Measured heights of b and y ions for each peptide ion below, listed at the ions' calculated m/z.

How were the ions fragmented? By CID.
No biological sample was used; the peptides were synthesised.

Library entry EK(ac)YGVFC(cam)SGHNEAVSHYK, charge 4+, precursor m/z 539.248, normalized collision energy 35
300.155 , 20 = b2
310.176 , 20 = y2
317.171 , 20 = y5^2
352.690 , 20 = y6^2
381.184 , 20 = y10^3
383.692 , 30 = b6^2
403.178 , 20 = b10^3
410.195 , 30 = y11^3
417.211 , 20 = y7^2
441.193 , 10 = b11^3
447.235 , 30 = y3
463.219 , 130 = b3
474.233 , 30 = y8^2
484.207 , 30 = b12^3
507.223 , 100 = b8^2
512.561 , 669 = y13^3
520.240 , 130 = b4
534.267 , 20 = y4
545.584 , 20 = y14^3
564.591 , 420 = y15^3
569.919 , 20 = b15^3
571.273 , 50 = y10^2
604.264 , 20 = b10^2
614.789 , 240 = y11^2
615.606 , 70 = b16^3
619.309 , 999 = b5
633.336 , 50 = y5
661.285 , 10 = b11^2
669.960 , 30 = b17^3
675.648 , 20 = y17^3
694.804 , 280 = y12^2
704.373 , 30 = y6
725.806 , 50 = b12^2
761.325 , 40 = b13^2
766.377 , 20 = b6
768.338 , 180 = y13^2
810.859 , 10 = b14^2
817.873 , 20 = y14^2
833.415 , 20 = y7
846.383 , 20 = y15^2

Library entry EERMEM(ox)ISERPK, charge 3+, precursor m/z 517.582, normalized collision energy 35
200.637 , 20 = y3^2
244.166 , 20 = y2
259.092 , 20 = b2
308.674 , 70 = y5^2
338.142 , 10 = b5^2
365.216 , 50 = y6^2
400.267 , 50 = y3
411.660 , 50 = b6^2
415.194 , 20 = b3
438.734 , 120 = y7^2
468.202 , 30 = b7^2
503.255 , 70 = y8^2
511.718 , 999 = b8^2
529.309 , 150 = y4
546.234 , 30 = b4
616.341 , 450 = y5
646.826 , 120 = y10^2
654.290 , 60 = b10^2
675.277 , 60 = b5
702.816 , 30 = b11^2
711.347 , 70 = y11^2
729.425 , 120 = y6
822.312 , 90 = b6
935.396 , 20 = b7

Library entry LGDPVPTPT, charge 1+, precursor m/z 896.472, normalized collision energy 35
383.193 , 20 = b4
415.219 , 999 = y4
482.261 , 340 = b5
514.287 , 10 = y5
579.314 , 30 = b6
611.340 , 330 = y6
680.361 , 869 = b7
726.367 , 70 = y7
777.414 , 60 = b8
783.388 , 10 = y8

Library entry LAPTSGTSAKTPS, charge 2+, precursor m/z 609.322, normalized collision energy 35
203.103 , 60 = y2
304.150 , 30 = y3
432.245 , 20 = y4
470.261 , 10 = b5
503.282 , 20 = y5
508.275 , 200 = b11^2
517.262 , 999 = y11^2
527.282 , 10 = b6
552.780 , 30 = y12^2
556.801 , 30 = b12^2
590.314 , 30 = y6
691.362 , 10 = y7
748.384 , 30 = y8
786.399 , 20 = b9
835.416 , 30 = y9
914.494 , 40 = b10
1015.542 , 170 = b11
1033.516 , 50 = y11

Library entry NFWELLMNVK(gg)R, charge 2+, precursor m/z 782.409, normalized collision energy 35
262.119 , 40 = b2
417.257 , 230 = y2
448.198 , 240 = b3
516.325 , 200 = y3
558.813 , 20 = y8^2
577.241 , 210 = b4
630.368 , 779 = y4
651.853 , 380 = y9^2
690.325 , 270 = b5
725.387 , 370 = y10^2
761.409 , 999 = y5
803.409 , 240 = b6
874.493 , 559 = y6
934.449 , 150 = b7
987.577 , 400 = y7
1048.492 , 50 = b8
1116.619 , 300 = y8
1147.560 , 170 = b9
1302.699 , 110 = y9
1389.698 , 100 = b10

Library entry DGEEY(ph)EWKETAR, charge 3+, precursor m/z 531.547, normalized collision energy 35
173.056 , 40 = b2
175.119 , 10 = y1
246.156 , 20 = y2
302.098 , 120 = b3
347.204 , 80 = y3
395.714 , 240 = y6^2
431.141 , 60 = b4
460.235 , 70 = y7^2
476.246 , 280 = y4
559.197 , 30 = b8^2
581.750 , 509 = y8^2
646.271 , 999 = y9^2
674.171 , 10 = b5
710.793 , 110 = y10^2
739.303 , 60 = y11^2
803.213 , 60 = b6
989.292 , 30 = b7

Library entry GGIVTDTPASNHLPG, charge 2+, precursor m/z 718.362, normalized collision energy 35
228.134 , 80 = b3
286.176 , 20 = y3
327.203 , 140 = b4
423.235 , 40 = y4
428.250 , 110 = b5
447.227 , 10 = y9^2
537.278 , 40 = y5
543.277 , 120 = b6
555.265 , 50 = y11^2
575.778 , 30 = b12^2
604.799 , 310 = y12^2
624.310 , 210 = y6
632.320 , 180 = b13^2
644.325 , 470 = b7
661.341 , 30 = y13^2
680.846 , 140 = b14^2
689.852 , 20 = y14^2
695.347 , 80 = y7
741.378 , 20 = b8
792.400 , 999 = y8
812.415 , 140 = b9
893.448 , 410 = y9
899.447 , 40 = b10
1008.474 , 430 = y10
1013.490 , 30 = b11
1109.522 , 759 = y11
1150.549 , 30 = b12
1208.591 , 50 = y12
1263.633 , 490 = b13